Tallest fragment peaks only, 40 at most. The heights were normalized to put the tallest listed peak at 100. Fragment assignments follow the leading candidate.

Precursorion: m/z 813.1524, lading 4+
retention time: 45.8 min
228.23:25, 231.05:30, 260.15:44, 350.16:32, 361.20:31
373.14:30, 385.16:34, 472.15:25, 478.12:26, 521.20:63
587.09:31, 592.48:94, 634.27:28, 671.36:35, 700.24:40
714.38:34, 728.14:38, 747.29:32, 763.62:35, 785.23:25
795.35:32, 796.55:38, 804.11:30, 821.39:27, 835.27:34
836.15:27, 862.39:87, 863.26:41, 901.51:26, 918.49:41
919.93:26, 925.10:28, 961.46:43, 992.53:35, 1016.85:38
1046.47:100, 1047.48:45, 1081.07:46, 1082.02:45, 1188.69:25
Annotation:
ion	m/z
y2	260.15
y3	361.20
y4	521.20
y5	634.27
y8	918.49
y10	1046.47
y11++	592.48
y15++	785.23
y17++	901.51
y19++	1016.85
y20++	1081.07
y21+++	763.62
y26+++	925.10
b4	478.12
b8	862.39
b9	961.46
b9-H2O++	472.15
b7 or y6	747.29
y23+++ or b24+++	835.27
b8 isotope	863.26
y10 isotope	1047.48
Candidate sequences:
#1 KFSDLGVDVKEDDTMDITGHGAGNLIC[Carbamidomethyl]TLK | very high
PTMs: carbamidomethylation on C27
Monoisotopic mass: 3248.5693 Da
Intensity explained: 60%
Bond coverage: 14 of 29
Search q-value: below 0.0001
From protein: Uncharacterized protein YqjE (yqjE, P54542)
Position in protein: 34-63
Precursor neutral mass: 3248.580 Da
Order not shown by the fragments: K1-D4, L5-D8, T14-M15, D16-G19, G21-A22, G23-L25, L29-K30

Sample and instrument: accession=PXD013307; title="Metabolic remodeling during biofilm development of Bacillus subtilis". Source species: Bacillus subtilis subsp. subtilis NCIB 3610 = ATCC 6051 = DSM 10. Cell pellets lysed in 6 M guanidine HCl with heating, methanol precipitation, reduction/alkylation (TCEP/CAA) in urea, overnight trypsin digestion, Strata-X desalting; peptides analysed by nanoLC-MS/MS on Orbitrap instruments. Sample details: strain: NCIB 3610; material: pellicle biofilm cells; time: 28 h. Protein cleavage by trypsin. Ion dissociation was performed by HCD. The fragment scans are low resolution (about ±0.5 m/z).